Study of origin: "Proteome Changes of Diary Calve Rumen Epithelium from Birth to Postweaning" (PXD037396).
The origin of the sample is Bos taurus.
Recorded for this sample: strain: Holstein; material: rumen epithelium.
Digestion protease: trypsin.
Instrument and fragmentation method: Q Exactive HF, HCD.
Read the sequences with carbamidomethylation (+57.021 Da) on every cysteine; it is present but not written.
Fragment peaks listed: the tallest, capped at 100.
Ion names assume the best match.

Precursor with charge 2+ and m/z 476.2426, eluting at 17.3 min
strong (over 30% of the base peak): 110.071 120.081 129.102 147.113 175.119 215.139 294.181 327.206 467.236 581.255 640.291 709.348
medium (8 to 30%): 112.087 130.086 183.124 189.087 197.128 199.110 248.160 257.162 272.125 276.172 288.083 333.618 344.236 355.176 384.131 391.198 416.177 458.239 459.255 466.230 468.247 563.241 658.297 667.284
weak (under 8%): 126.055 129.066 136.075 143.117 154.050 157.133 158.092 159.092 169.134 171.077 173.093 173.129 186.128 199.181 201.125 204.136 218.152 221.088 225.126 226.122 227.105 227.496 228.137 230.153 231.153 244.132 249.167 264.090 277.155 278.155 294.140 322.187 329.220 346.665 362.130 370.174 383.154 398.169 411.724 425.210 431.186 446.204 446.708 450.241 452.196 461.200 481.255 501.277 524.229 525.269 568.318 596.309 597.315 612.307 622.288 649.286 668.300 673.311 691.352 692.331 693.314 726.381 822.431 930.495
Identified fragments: 147.113 [y(1) +K], 294.181 [y(2) +F], 466.230 [y(4) +GD], 581.255 [y(5) +D], 709.348 [y(6) +K], 355.176 [y(6)²⁺], 822.431 [y(7) +I], 411.724 [y(7)²⁺], 658.297 [b(6)], 129.102 [y(1)-H2O], 130.086 [y(1)-NH3], 276.172 [y(2)-H2O], 277.155 [y(2)-NH3], 391.198 [y(3)-H2O], 563.241 [y(5)-H2O], 691.352 [y(6)-H2O], 692.331 [y(6)-NH3], 346.665 [y(6)-NH3²⁺], 225.126 [b(2)-H2O], 468.247 [b(4)-H2O], 525.269 [b(5)-H2O], 640.291 [b(6)-H2O], 215.139 [a(2)], 467.236 [prec-H2O²⁺], 288.083 [int DGD], 416.177 [int KDGD], 120.081 [imm F]
Plausible peptides:
1. EIKDGDFK [99%]
Monoisotopic mass: 950.4709 Da; Mass error: -0.3 ppm; Bonds covered: 6 of 7; Organism: Bos taurus; Neutral mass: 950.471 Da